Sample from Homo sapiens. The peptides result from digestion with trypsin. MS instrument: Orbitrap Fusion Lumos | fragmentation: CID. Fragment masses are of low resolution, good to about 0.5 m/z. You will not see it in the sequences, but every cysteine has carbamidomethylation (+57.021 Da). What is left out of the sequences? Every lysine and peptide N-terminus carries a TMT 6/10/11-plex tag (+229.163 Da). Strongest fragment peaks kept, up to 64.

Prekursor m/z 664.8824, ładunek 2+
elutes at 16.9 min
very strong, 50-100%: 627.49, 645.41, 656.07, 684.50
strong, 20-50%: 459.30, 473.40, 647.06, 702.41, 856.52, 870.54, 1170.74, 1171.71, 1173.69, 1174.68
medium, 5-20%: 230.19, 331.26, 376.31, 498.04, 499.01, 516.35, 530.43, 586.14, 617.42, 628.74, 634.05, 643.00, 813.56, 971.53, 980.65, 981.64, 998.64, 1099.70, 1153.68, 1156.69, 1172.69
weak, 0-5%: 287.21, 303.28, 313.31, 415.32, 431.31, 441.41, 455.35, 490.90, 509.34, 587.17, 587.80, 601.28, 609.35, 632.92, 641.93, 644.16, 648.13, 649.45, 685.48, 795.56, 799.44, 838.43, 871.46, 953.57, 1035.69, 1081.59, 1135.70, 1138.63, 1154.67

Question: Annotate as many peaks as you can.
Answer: 376.31 (y1) | 473.40 (y2) | 530.43 (y3) | 627.49 (y4) | 684.50 (y5) | 813.56 (y6) | 870.54 (y7) | 998.64 (y8) | 331.26 (b1) | 459.30 (b2) | 516.35 (b3) | 645.41 (b4) | 702.41 (b5) | 799.44 (b6) | 856.52 (b7) | 953.57 (b8) | 455.35 (y2-18) | 795.56 (y6-18) | 980.65 (y8-18) | 981.64 (y8-17) | 441.41 (b2-18) | 838.43 (b7-18) | 303.28 (a1) | 431.31 (a2) | 617.42 (a4) | 656.07 (prec-18^2) | 871.46 (y7 M+1)

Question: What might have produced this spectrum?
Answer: TQGEGPGPK, 0.99

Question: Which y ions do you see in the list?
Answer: y1, y2, y3, y4, y5, y6, y7 and y8.

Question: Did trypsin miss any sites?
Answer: Zero missed sites.

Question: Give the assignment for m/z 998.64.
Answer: m/z 998.64 is y8: the last 8 residues (QGEGPGPK), charge 1+.

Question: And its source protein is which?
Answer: E3 ubiquitin-protein ligase ZNF598 (ZNF598, Q86UK7), residues 395 to 403.